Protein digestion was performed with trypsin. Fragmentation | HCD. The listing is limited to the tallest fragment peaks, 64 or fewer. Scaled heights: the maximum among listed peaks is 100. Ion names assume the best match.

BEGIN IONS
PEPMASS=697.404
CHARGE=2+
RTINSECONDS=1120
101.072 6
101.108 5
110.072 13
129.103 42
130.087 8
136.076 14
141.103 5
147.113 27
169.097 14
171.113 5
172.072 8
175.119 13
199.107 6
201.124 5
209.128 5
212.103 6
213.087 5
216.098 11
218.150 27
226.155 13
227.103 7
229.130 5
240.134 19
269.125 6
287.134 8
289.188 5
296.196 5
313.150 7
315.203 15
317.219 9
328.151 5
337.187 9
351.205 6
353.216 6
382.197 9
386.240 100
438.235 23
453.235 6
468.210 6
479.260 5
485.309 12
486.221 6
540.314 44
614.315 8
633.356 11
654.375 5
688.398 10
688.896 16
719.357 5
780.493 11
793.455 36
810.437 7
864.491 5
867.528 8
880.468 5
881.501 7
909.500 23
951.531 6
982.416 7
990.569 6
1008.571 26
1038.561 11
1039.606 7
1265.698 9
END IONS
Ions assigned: y1 = 147.113 | y2 = 218.150 | y3 = 289.188 | y4 = 386.240 | y5 = 485.309 | y8 = 780.493 | y9 = 867.528 | y11 = 1039.606 | y13 = 1265.698 | y13^2 = 633.356 | b2 = 226.155 | b6 = 614.315 | b8 = 810.437 | b9 = 909.500 | b10 = 1008.571 | y1-H2O = 129.103 | y1-NH3 = 130.087 | y2-NH3 = 201.124 | b2-NH3 = 209.128 | b3-H2O = 337.187 | b4-H2O = 438.235 | b10-H2O = 990.569 | a1 = 101.108 | parent-H2O^2 = 688.398 | parent-NH3^2 = 688.896 | PA-CO internal = 141.103 | PA internal = 169.097 | PE-CO internal = 199.107 | PE internal = 227.103 | PAA internal = 240.134 | PVV internal = 296.196 | PET internal = 328.151 | PETAS internal = 486.221
Ranking:
  KPETASPVVVPAAK, 90%
Mods: none | Chemical formula: C63H108N16O19 | Monoisotopic mass: 1392.7977 Da | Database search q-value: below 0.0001